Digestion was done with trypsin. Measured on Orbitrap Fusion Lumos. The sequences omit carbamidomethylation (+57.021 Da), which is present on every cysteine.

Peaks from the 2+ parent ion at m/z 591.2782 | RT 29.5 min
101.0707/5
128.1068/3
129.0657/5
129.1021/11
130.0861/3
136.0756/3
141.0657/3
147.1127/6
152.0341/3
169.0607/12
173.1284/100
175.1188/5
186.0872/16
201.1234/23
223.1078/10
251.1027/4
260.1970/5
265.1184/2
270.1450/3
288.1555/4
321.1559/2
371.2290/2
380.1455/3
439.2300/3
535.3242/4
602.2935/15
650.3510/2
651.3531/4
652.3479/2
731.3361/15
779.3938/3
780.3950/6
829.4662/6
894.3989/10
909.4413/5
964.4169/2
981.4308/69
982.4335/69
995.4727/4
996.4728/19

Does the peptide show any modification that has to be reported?
No, none.

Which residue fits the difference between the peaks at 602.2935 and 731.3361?
The gap amounts to 129.0426; the matching residue is glutamate (E) at residue mass 129.0426.

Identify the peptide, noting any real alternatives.
- TVSYEYTYR 0.99

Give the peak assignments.
- Imm-Y, 136.0756
- a2, 173.1284
- y1, 175.1188
- b2, 201.1234
- internal SY-CO, 223.1078
- internal SY, 251.1027
- internal YT, 265.1184
- b3-H2O, 270.1450
- b3, 288.1555
- y2-NH3, 321.1559
- internal SYE, 380.1455
- y3, 439.2300
- y4, 602.2935
- y5, 731.3361
- y6, 894.3989
- y7, 981.4308
- y7 isotope, 982.4335